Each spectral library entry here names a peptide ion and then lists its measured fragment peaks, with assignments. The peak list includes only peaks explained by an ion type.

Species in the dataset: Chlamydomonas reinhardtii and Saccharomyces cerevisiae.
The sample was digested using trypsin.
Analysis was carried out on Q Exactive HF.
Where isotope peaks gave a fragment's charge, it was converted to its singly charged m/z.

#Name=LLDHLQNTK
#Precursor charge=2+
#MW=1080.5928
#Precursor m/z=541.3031
| 质荷比 | 相对强度 | 归属 |
| :-: | :-: | :-: |
| 84.081 | 203 | imm K-NH3 |
| 86.097 | 1000 | imm L/I |
| 110.072 | 137 | imm H |
| 129.103 | 362 | y1-H2O |
| 130.087 | 122 | y1-NH3 |
| 147.113 | 241 | y1 |
| 199.181 | 436 | a2 |
| 227.176 | 95 | b2 |
| 248.161 | 116 | y2 |
| 473.236 | 97 | y4-NH3 |
| 490.261 | 123 | y4 |
| 603.349 | 183 | y5 |
| 740.404 | 330 | y6 |
| 855.433 | 475 | y7 |
| 968.518 | 189 | y8 |
$$$$
Match confidence: 0.99

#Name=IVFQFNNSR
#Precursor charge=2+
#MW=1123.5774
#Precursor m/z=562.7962
| 质荷比 | 相对强度 | 归属 |
| :-: | :-: | :-: |
| 84.045 | 38 | imm Q-NH3 |
| 86.097 | 1000 | imm L/I |
| 87.056 | 45 | imm N |
| 101.071 | 40 | imm Q |
| 120.081 | 688 | imm F |
| 158.093 | 42 | y1-NH3 |
| 175.119 | 222 | y1 |
| 185.165 | 932 | a2 |
| 213.160 | 416 | b2 |
| 276.134 | 229 | int FQ |
| 490.236 | 162 | y4 |
| 637.306 | 705 | y5 |
| 747.351 | 65 | y6-H2O |
| 748.335 | 121 | y6-NH3 |
| 765.363 | 338 | y6 |
| 895.410 | 50 | y7-NH3 |
| 912.432 | 869 | y7 |
| 1011.507 | 78 | y8 |
$$$$
Match confidence: 0.99